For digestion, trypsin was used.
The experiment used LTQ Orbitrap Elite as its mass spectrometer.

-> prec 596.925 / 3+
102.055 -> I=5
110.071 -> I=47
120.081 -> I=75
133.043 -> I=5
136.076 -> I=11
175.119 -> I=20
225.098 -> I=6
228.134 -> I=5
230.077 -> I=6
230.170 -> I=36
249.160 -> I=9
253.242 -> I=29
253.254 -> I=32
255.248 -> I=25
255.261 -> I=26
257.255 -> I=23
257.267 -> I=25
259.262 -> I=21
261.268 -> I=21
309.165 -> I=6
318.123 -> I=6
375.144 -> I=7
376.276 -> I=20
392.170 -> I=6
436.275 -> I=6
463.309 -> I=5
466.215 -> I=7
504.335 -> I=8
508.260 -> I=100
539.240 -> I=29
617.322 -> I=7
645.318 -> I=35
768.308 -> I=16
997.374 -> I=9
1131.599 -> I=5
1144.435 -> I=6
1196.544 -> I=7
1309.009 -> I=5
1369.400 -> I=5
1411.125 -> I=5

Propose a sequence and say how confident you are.
* [+229.1629]-YN[+0.9840]HFNDGGDFGC[+57.0215]R	0.98

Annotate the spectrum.
imm. H (110.071), imm. F (120.081), imm. C(cam) (133.043), imm. Y (136.076), y1 (175.119), internal ND (230.077), cleaved tag (230.170), y2-17 (318.123), y3-17 (375.144), y3 (392.170), b2 (508.260), y4 (539.240), a3 (617.322), b3 (645.318), y7 (768.308), y9 (997.374), y10 (1144.435)

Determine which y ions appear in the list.
y1, y3, y4, y7, y9 and y10.

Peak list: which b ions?
b2 and b3.